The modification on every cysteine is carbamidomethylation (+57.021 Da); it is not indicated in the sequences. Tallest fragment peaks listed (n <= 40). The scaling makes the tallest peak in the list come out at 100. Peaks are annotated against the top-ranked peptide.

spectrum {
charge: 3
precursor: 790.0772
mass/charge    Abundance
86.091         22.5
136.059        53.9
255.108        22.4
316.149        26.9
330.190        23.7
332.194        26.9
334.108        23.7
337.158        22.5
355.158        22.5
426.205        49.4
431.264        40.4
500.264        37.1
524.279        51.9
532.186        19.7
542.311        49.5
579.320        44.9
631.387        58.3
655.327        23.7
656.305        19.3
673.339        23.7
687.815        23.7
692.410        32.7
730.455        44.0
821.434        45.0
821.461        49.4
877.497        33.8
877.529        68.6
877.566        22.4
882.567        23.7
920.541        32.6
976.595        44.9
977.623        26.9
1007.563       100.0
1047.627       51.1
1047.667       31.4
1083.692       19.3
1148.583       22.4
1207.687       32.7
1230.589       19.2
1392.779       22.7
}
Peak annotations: 332.194 y3 +GQK; 431.264 y4 +V; 631.387 y6 +TV; 730.455 y7 +V; 877.529 y8 +F; 976.595 y9 +V; 1047.627 y10 +A; 673.339 b7; 355.158 b4-NH3; 426.205 b5-NH3; 524.279 b6-H2O; 655.327 b7-H2O; 656.305 b7-NH3; 330.190 int VMV; 334.108 int SMD
Candidate: QATAAVMVSMDDTAVFVTVVGQK
ID confidence: high, 90%
Elemental formula: C102H170N26O34S2
Calculated mass: 2367.1814 Da
Error: +12.0 ppm
Share of listed intensity explained: 41%
Source protein: Polyribonucleotide nucleotidyltransferase (pnp, Q8X9M3)
Residues: 26-48
Species: Escherichia coli
Observed mass: 2367.210 Da

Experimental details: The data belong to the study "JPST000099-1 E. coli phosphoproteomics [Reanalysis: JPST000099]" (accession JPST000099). Taxon: Escherichia coli. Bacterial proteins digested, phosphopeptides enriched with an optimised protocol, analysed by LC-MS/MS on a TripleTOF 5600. The sample: extract: phosphopeptide enrichment. Proteins were digested with trypsin. Instrument used: TripleTOF 5600.